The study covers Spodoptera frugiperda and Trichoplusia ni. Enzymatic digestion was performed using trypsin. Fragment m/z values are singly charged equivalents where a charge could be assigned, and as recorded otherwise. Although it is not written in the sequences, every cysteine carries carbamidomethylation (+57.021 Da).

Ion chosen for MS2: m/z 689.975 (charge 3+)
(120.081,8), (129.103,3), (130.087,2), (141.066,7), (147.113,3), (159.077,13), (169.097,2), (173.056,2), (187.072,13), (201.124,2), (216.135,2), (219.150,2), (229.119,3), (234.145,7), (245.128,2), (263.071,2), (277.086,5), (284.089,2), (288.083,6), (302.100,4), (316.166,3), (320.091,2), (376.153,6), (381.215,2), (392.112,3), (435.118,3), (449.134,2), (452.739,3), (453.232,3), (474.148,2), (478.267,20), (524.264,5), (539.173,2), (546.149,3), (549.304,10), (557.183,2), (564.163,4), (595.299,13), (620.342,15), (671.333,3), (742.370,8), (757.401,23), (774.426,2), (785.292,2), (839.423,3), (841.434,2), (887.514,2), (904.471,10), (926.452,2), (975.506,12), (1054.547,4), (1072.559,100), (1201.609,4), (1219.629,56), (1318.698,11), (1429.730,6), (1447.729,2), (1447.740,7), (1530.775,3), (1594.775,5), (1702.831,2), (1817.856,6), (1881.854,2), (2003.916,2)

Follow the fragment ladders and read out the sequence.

A neutral mass of 2066.903 Da follows from the precursor at m/z 689.975 with charge 3+.

Series: y; read from: C-terminus; start: water plus a proton (19.018):
y1 147.113: +128.095 = K
y2 234.145: +87.032 = S
y3 381.215: +147.070 = F
y4 478.267: +97.052 = P
y5 549.304: +71.037 = A
y6 620.342: +71.038 = A
y7 757.401: +137.059 = H
y8 904.471: +147.070 = F
y9 975.506: +71.035 = A
y10 1072.559: +97.053 = P
y11 1219.629: +147.070 = F
y12 1318.698: +99.069 = V
y13 1447.740: +129.042 = E
y14 1594.775: +147.035 = M(+15.99)
y? 1881.854: +287.079 = a gap, not read here
Mass difference, last y ion to MH+: 186.06 = a gap that could be A + D, or E + G

b series, read from the N-terminus, beginning at a proton (1.007):
b? 187.072: +186.065 = a gap that could be W, or A + D, or E + G
b? 302.100: +115.028 = D
b? 474.148: +172.048 = a gap that could be D + G

The steps fix <186.065>D<172.048>M[Oxidation]EVFPAFHAAPFSK, where a mass stands for residues that they leave open.

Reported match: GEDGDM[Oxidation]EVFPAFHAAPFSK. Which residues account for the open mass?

GE accounts for the 186.065 gap (calc. 186.064).
GD accounts for the 172.048 gap (calc. 172.048).
Its calculated mass is 2066.904 Da, and the precursor gives 2066.903.

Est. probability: 99%
Fragment annotation: Imm-F (120.081), y1-H2O (129.103), y1-NH3 (130.087), y1 (147.113), a2 (159.077), int PA (169.097), int DG (173.056), b2 (187.072), int EV-CO (201.124), y2-H2O (216.135), int EV (229.119), y2 (234.145), int FP (245.128), int DM[Oxidation] (263.071), int M[Oxidation]E (277.086), b3-H2O (284.089), int DGD (288.083), b3 (302.100), int FPA (316.166), int GDM[Oxidation] (320.091), int M[Oxidation]EV (376.153), y3 (381.215), int DM[Oxidation]E (392.112), int DGDM[Oxidation] (435.118), int GDM[Oxidation]E (449.134), y8 2+ (452.739), b5 (474.148), y4 (478.267), int PAFHA (524.264), y5 (549.304), b6-CH4SO (557.183), int PAFHAA (595.299), y6 (620.342), y7 (757.401), b8-CH4SO (785.292), y8 (904.471), y9 (975.506), y10-H2O (1054.547), y10 (1072.559), y11-H2O (1201.609), y11 (1219.629), y12 (1318.698), y13-H2O (1429.730), y13 (1447.740), y14-CH4SO (1530.775), y14 (1594.775), y16-CH4SO (1702.831), y17-CH4SO (1817.856), y17 (1881.854)